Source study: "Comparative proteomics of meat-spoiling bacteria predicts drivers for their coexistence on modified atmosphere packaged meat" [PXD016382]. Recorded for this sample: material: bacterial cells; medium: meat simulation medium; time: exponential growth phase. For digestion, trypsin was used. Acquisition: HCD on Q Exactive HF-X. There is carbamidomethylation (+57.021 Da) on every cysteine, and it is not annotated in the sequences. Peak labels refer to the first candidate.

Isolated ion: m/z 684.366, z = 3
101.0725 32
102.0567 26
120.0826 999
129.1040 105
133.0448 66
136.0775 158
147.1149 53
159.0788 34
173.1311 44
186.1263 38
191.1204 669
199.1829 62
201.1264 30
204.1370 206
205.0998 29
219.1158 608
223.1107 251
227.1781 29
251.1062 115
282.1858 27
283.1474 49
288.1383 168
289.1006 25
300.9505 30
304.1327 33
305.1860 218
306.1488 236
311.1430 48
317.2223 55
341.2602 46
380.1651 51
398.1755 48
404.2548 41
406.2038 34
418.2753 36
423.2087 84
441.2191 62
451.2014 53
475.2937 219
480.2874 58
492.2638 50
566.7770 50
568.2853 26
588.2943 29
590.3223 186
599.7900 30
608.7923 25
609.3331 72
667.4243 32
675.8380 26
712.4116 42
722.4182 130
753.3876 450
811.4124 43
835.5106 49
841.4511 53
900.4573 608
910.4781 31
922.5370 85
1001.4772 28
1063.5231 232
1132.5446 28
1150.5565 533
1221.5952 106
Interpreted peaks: y1 at 147.11, y2 at 204.14, y3 at 317.22, y4 at 480.29, y5 at 609.33, y6 at 722.42, y7 at 835.51, y8 at 922.54, b3 at 341.26, b7 at 712.41, b8 at 841.45, b9 at 1001.48, b11(2+) at 608.79, y1-H2O at 129.10, y2-H2O at 186.13, b11-H2O(2+) at 599.79, immonium Q at 101.07, immonium E at 102.06, immonium C(cam) at 133.04, immonium Y at 136.08
Call: KLVQAGDECQSLLEYIGK [0.90]
Calculated mass: 2050.0405 Da | Matched intensity: 17% | Cleavages seen: 12 of 17 | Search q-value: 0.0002 | Protein match: Adenosine deaminase (add, A0AAW9JYD5) | Protein positions: 48-65 | Species: Carnobacterium maltaromaticum | Neutral mass: 2050.076 Da | Order not shown by the fragments: K1-V3, Q4-D7